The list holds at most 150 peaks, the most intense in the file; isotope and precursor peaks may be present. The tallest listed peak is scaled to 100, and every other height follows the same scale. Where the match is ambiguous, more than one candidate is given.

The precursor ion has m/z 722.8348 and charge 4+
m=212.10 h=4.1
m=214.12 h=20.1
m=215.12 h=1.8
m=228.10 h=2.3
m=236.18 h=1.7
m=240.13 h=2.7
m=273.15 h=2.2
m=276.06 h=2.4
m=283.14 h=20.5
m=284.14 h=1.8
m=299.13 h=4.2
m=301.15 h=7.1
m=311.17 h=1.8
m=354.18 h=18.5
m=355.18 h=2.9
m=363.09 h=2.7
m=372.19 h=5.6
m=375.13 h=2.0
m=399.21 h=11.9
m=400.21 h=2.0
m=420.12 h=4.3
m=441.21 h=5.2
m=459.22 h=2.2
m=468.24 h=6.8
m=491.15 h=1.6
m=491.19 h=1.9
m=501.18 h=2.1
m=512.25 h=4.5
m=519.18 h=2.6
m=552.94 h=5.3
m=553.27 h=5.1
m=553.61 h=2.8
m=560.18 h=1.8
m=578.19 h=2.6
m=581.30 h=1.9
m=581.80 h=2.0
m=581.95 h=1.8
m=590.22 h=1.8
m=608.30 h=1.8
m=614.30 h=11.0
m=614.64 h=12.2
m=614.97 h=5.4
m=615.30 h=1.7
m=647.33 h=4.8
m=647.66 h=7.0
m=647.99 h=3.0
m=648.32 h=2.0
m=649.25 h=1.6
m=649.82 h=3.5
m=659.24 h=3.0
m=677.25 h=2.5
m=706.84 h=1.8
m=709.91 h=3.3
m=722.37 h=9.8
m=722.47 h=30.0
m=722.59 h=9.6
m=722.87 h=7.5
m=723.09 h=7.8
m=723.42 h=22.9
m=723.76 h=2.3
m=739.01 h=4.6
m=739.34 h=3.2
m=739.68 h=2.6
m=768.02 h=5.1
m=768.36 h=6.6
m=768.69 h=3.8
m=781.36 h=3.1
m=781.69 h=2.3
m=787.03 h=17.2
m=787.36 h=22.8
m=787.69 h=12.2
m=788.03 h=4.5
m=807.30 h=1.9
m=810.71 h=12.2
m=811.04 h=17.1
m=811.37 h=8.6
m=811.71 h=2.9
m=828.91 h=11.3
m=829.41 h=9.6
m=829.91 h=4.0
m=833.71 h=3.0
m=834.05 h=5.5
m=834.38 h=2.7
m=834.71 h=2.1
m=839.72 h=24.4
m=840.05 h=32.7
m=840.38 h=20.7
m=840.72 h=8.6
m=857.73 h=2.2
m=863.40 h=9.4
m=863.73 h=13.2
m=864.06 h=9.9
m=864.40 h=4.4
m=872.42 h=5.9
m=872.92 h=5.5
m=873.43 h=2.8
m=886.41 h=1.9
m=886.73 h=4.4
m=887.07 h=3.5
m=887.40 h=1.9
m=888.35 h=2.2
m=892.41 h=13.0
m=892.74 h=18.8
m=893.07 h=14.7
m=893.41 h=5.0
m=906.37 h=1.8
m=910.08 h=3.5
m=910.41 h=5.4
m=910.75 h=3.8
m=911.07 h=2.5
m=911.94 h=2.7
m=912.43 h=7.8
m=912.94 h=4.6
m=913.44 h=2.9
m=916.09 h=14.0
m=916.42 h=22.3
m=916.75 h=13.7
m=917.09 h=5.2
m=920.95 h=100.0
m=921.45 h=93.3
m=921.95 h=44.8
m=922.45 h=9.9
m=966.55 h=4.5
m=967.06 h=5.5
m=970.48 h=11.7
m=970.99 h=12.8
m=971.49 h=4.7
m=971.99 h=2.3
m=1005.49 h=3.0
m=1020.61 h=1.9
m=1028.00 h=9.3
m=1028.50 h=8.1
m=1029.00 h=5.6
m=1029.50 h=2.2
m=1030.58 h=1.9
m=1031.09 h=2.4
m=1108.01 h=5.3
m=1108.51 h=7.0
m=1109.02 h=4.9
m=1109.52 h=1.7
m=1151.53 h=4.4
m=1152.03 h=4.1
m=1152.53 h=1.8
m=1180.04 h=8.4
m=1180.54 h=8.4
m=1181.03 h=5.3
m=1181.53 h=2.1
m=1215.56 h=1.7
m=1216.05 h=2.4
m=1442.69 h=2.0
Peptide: [Carbamyl]-VASASAGSC[Carbamidomethyl]DVPSPFNHRPGSHLDSHR
Match probability: 99%
PTMs: carbamylation on the N-terminus and carbamidomethylation on C9
Molecular formula: C119H182N42O41S
Calculated mass: 2887.3168 Da
Cleavages seen: 18 of 26
Species: Homo sapiens
Residues the ladder does not order: P14-F15, P19-D24, S25-R27
Annotated peaks: y16^2 = 920.95; y16^2 13C = 921.45; y16^2 13C2 = 921.95; y23^3 13C = 840.05; y23^3 = 839.72; y21^3 13C = 787.36; y26^3 13C = 916.42; y23^3 13C2 = 840.38; b3-18 = 283.14; b2 = 214.12; y25^3 13C = 892.74; b4-18 = 354.18; y21^3 = 787.03; y22^3 13C = 811.04; y25^3 13C2 = 893.07; y26^3 = 916.09; y26^3 13C2 = 916.75; y24^3 13C = 863.73; y25^3 = 892.41; y17^2 13C = 970.99; y21^3 13C2 = 787.69; y22^3 = 810.71; y16^3 13C = 614.64; y3 = 399.21; y17^2 = 970.48; y14^2 = 828.91; y16^3 = 614.30; y24^3 13C2 = 864.06; y16^2 13C3 = 922.45; y14^2 13C = 829.41; y24^3 = 863.40; y18^2 = 1028.00; y23^3 13C3 = 840.72; y22^3 13C2 = 811.37; y21^2 13C = 1180.54; y21^2 = 1180.04; y18^2 13C = 1028.50; y16-17^2 = 912.43; b3 = 301.15; y19^2 13C = 1108.51; y17^3 13C = 647.66; y20^3 13C = 768.36; y15^2 = 872.42; b4 = 372.19; y18^2 13C2 = 1029.00; y15^2 13C = 872.92; y16^3 13C2 = 614.97; y19^2 = 1108.01; y21^2 13C2 = 1181.03; y14^3 = 552.94; y26^3 13C3 = 917.09; b5-18 = 441.21; y20^3 = 768.02; y14^3 13C = 553.27; y25^3 13C3 = 893.41; y19^2 13C2 = 1109.02; y17^3 = 647.33; y17^2 13C2 = 971.49; y19^3 = 739.01; y16-17^2 13C = 912.94; b6-18 = 512.25; y21^3 13C3 = 788.03; y24^3 13C3 = 864.40; y20^2 = 1151.53; GSC[Carbamidomethyl]D internal = 420.12; y20^2 13C = 1152.03; y14^2 13C2 = 829.91; y20^3 13C2 = 768.69; y11^2 = 649.82; y19^3 13C = 739.34; y9 = 1005.49; y17^3 13C2 = 647.99; b4-18 13C = 355.18; y22^3 13C3 = 811.71; y16-17^2 13C2 = 913.44; y15^2 13C2 = 873.43; y14^3 13C2 = 553.61; y16-18^2 = 911.94; SC[Carbamidomethyl]D internal = 363.09; y19^3 13C2 = 739.68; C[Carbamidomethyl]D internal = 276.06; y22^2 13C = 1216.05; y17^2 13C3 = 971.99; a3 = 273.15; y18^2 13C3 = 1029.50; b5 = 459.22; y21^2 13C3 = 1181.53; y3 13C = 400.21; C[Carbamidomethyl]DV internal = 375.13; y17^3 13C3 = 648.32; y10^2 13C = 581.80; y10^2 = 581.30; y15^3 = 581.95; b2 13C = 215.12; b3-18 13C = 284.14; y12^2 = 706.84; y20^2 13C2 = 1152.53; y16^3 13C3 = 615.30; y19^2 13C3 = 1109.52; y22^2 = 1215.56

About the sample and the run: Organism of origin: Homo sapiens. Sample details: strain: BT-474; material: cultured breast cancer cells; extract: full proteome, hydrophilic strong anion exchange fractionation; fraction: 4. Proteolytic enzyme: trypsin. MS2 fragmentation method: HCD.